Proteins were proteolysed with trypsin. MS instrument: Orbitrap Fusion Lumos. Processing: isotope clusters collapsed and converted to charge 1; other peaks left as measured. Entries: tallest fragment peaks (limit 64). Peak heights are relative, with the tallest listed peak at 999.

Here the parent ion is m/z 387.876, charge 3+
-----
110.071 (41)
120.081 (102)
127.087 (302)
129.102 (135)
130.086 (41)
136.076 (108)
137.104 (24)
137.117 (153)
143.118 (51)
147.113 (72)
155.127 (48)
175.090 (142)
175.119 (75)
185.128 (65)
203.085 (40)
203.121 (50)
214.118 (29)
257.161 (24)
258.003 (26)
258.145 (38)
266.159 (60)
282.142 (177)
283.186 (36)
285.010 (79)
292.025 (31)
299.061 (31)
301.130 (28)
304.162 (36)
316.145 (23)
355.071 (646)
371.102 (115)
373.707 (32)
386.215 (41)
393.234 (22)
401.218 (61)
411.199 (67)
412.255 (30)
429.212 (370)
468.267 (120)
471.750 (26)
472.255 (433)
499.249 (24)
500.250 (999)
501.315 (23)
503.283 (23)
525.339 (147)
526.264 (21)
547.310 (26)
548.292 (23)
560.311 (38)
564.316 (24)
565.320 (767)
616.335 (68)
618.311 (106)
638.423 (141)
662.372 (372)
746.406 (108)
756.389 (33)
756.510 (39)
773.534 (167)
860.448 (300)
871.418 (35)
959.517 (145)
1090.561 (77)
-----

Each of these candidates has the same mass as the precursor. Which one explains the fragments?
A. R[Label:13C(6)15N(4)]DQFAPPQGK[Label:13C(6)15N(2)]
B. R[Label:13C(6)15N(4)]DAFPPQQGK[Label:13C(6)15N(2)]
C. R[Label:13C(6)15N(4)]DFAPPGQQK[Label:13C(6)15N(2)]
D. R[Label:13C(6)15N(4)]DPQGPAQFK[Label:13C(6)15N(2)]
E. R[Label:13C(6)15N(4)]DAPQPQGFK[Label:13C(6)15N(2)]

C = R[Label:13C(6)15N(4)]DFAPPGQQK[Label:13C(6)15N(2)]. Per candidate, the matched b and y ions number 2 for A, 6 for B, 8 for C, 2 for D and 2 for E.

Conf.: almost certain, 99%
Fragment matches:
mz,ion
120.08,imm F
137.12,y1-H2O
155.13,y1
266.16,y2-NH3
282.14,b2
283.19,y2
393.23,y3-H2O
401.22,a3
411.20,b3-H2O
429.21,b3
468.27,y4
472.26,a4
500.25,b4
548.29,y5-NH3
565.32,y5
662.37,y6